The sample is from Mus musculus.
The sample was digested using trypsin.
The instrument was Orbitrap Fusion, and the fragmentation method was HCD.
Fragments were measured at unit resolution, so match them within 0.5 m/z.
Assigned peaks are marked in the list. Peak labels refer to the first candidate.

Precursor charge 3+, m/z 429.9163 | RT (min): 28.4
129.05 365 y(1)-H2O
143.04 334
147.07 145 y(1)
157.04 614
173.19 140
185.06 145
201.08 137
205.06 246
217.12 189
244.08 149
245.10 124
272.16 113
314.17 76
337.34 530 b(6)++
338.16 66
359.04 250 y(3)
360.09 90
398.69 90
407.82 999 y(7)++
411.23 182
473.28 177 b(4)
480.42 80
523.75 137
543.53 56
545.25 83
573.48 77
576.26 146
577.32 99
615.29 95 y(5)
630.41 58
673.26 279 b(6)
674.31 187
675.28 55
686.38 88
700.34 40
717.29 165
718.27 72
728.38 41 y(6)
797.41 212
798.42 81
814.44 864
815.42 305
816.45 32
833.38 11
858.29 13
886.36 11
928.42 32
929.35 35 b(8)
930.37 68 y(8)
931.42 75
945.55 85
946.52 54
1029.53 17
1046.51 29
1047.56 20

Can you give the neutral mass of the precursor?
Neutral mass = 3 × (m/z − 1.00728) = 1286.727 Da.

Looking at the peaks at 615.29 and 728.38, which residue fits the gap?
For a gap of 113.09, the match is leucine or isoleucine (L/I), with residue mass 113.08.

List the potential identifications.
(pyro)-QVM(ox)DSLKKVLK
Assignment confidence: 99%

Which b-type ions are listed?
b4, b6 and b8.